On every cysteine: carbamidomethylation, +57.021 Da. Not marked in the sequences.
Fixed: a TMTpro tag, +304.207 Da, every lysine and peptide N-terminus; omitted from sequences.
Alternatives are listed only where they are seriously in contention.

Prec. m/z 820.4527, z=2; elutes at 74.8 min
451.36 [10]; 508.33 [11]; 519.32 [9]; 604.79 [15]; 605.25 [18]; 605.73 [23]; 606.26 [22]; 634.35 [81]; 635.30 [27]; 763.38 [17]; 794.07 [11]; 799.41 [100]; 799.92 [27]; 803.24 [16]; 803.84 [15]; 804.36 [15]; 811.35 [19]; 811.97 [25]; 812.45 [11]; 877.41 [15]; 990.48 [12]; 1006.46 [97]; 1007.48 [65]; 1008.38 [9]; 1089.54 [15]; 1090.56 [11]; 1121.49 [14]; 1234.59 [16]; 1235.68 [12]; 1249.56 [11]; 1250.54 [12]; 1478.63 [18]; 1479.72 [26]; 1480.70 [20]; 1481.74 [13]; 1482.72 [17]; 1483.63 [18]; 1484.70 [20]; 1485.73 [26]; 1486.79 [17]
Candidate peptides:
1. TLDGGELVVNYR 99%
Calculated mass: 1638.8902 Da | Precursor error: +0.4 ppm | Explained intensity: 46% | Species: Macaca mulatta | Neutral mass: 1638.891 Da | Specificity: one end was not made by the enzyme
Fragment ions: 519.32 -> b2 | 606.26 -> a3 | 634.35 -> b3 | 635.30 -> b3 iso1 | 763.38 -> y6 | 811.35 -> p-H2O++ | 877.41 -> b6 | 990.48 -> b7 | 1006.46 -> y9 | 1007.48 -> y9 iso1 | 1089.54 -> b8 | 1090.56 -> b8 iso1 | 1121.49 -> y10 | 1234.59 -> y11 | 1235.68 -> y11 iso1

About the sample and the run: Sample organism: Macaca mulatta. Conditions of this sample: run type: fraction series; material: seminal fluid; mixed conditions: pre-THC, moderate THC, heavy THC and post-discontinuation samples plus pooled reference. Digestion of the proteins employed trypsin. Data were collected on Orbitrap Fusion. Fragment masses are of low resolution, good to about 0.5 m/z.